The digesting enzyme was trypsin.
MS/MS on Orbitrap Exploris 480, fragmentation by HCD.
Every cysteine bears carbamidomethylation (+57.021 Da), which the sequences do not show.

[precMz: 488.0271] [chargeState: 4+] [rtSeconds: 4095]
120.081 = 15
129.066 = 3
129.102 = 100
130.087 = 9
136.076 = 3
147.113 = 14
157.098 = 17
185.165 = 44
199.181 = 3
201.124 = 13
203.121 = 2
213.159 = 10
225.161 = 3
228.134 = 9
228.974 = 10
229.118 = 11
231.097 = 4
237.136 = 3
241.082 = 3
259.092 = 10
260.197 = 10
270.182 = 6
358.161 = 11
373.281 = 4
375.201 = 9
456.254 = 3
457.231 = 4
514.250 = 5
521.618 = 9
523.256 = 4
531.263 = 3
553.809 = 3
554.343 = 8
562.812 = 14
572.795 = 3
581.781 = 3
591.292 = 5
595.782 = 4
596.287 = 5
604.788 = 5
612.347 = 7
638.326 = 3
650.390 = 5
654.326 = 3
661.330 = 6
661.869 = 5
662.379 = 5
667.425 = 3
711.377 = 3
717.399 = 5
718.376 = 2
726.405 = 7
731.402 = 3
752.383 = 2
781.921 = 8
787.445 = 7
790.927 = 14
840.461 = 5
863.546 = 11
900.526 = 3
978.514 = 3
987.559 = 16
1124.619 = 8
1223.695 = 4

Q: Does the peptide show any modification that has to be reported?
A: Negative.

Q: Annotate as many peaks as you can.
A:
  129.102 a2
  130.087 y1-NH3
  136.076 immonium Y
  147.113 y1
  157.098 b2
  185.165 int. VL-CO
  201.124 int. SI
  213.159 int. VL
  229.118 int. VE
  231.097 int. EE-CO
  237.136 int. VH
  241.082 int. EE-H2O
  259.092 int. EE
  260.197 y2
  270.182 b3
  358.161 int. VEE
  373.281 y3
  457.231 int. VEEV
  553.809 y9-H2O++
  562.812 y9++
  612.347 y10++
  650.390 y5
  717.399 y12-H2O++
  726.405 b7
  781.921 y13-H2O++
  787.445 y6
  790.927 y13++
  840.461 y14++
  900.526 y7
  987.559 y8
  1124.619 y9
  1223.695 y10

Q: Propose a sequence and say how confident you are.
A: GVLVEEVVHSIHNYLLK, probability 0.99